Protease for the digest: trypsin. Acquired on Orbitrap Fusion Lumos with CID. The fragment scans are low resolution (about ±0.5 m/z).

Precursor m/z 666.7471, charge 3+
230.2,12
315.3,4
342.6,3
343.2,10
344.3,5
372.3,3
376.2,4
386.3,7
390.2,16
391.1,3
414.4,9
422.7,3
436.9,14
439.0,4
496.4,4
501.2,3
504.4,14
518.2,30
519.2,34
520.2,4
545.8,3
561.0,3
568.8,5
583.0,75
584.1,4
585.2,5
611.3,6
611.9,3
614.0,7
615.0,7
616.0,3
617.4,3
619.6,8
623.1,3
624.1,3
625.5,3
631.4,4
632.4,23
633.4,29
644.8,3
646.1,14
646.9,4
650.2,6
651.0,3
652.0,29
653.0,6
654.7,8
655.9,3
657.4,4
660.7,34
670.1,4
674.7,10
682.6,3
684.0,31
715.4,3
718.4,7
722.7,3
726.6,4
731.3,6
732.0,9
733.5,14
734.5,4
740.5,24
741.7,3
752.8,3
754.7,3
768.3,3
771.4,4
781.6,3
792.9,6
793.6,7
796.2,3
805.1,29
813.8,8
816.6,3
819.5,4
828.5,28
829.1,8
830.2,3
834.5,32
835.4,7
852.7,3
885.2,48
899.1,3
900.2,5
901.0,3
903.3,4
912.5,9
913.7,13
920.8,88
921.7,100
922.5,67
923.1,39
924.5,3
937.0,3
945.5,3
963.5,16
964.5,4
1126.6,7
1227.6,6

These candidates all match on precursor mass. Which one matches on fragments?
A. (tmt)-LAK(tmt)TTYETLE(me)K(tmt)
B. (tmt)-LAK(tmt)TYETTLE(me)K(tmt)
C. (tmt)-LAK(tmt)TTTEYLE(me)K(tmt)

Option B. Matched b and y fragment ions: 18 for A, 21 for B and 16 for C.

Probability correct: 90%
What each peak is: 583.0 (b(6)++) | 660.7 (parent-H2O+++) | 519.2 (y(2)) | 834.5 (y(5)) | 684.0 (b(8)++) | 518.2 (b(5)++) | 633.4 (b(7)++) | 828.5 (y(10)++) | 740.5 (b(9)++) | 632.4 (y(3)) | 963.5 (y(6)) | 436.9 (b(4)++) | 733.5 (y(4)) | 343.2 (b(1)) | 414.4 (b(2)) | 1126.6 (y(7)) | 835.4 (y(5) iso1) | 792.9 (y(9)++) | 1227.6 (y(8)) | 964.5 (y(6) iso1) | 520.2 (y(2) iso1) | 734.5 (y(4) iso1) | 376.2 (y(1)) | 315.3 (a(1)) | 715.4 (y(4)-H2O)